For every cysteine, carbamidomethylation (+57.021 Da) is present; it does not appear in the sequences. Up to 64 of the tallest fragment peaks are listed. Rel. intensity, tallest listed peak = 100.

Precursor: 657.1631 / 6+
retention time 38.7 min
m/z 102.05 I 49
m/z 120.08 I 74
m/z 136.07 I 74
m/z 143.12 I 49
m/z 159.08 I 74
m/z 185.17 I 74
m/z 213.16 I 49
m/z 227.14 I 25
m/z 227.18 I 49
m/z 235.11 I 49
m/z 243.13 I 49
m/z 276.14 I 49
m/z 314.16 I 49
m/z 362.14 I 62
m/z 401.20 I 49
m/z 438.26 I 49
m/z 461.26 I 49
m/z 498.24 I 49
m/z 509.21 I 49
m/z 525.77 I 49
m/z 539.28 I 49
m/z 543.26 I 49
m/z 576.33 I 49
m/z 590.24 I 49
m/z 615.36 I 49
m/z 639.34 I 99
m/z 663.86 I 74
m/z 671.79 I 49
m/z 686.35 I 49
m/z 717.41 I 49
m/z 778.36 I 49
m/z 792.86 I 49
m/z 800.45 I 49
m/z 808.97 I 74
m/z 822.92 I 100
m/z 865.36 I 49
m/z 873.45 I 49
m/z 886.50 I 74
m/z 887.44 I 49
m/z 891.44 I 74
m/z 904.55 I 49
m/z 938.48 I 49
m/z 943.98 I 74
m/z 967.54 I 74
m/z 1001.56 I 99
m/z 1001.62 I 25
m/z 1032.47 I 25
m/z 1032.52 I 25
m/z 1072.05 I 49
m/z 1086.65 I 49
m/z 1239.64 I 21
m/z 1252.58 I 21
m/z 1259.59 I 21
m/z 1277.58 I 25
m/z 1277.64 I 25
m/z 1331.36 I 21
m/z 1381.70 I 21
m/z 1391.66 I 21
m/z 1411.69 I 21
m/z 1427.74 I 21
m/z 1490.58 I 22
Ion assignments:
938.48  y7
663.86  y10²⁺ +LFQ
1427.74  y11 +T
1072.05  y18²⁺
213.16  b2 +VL
576.33  b5 +PHE
539.28  b9²⁺
1259.59  b11-NH3
185.17  a2
120.08  imm F
136.07  imm Y
Match: VLPHEPEFQQAYNELVSALEESTLFQEHPHYKK
Probability correct: 0.60
Observed mass: 3936.935 Da

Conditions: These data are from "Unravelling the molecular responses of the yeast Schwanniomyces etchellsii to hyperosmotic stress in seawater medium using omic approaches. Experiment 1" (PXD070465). Sample conditions: organism: Schwanniomyces etchellsii; strain: CECT 11406; material: yeast cells. Enzymatic digestion was performed using trypsin. Instrument of acquisition: TripleTOF 6600+.